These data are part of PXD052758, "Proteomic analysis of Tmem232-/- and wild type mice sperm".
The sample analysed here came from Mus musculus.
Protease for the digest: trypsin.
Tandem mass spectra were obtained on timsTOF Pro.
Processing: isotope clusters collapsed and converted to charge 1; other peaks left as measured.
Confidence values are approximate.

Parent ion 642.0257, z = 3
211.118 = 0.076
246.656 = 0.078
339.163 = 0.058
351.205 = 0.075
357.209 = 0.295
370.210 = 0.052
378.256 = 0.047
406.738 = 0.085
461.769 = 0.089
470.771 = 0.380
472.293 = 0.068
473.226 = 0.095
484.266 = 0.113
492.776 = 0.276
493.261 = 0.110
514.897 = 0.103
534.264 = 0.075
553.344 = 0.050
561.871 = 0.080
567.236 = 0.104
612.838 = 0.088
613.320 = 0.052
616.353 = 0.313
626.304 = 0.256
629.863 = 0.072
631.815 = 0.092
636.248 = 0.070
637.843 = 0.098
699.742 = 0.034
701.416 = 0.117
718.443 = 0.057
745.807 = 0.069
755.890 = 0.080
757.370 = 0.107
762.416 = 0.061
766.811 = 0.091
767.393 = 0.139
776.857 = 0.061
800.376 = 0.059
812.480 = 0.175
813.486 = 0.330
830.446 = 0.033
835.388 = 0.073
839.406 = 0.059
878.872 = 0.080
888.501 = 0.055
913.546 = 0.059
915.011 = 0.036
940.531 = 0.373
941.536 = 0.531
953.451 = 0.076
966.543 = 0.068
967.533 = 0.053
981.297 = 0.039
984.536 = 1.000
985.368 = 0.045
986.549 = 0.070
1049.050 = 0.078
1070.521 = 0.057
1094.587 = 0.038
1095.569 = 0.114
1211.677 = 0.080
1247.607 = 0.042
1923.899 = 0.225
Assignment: RALQEFPAAARDLNVPR [25%]; or LAVHRNLRDDEGFIIR [10%]
Different peptides fit this precursor.
Neutral mass: 1923.055 Da
Fragment matches for the leading candidate: y_6++ (357.209) | y_8 (940.531) | y_8++ (470.771) | b_9 (984.536) | b_9++ (492.776) | b_11 (1211.677) | y_8-H2O++ (461.769) | b_2-NH3 (211.118) | b_9-H2O (966.543) | b_9-NH3++ (484.266)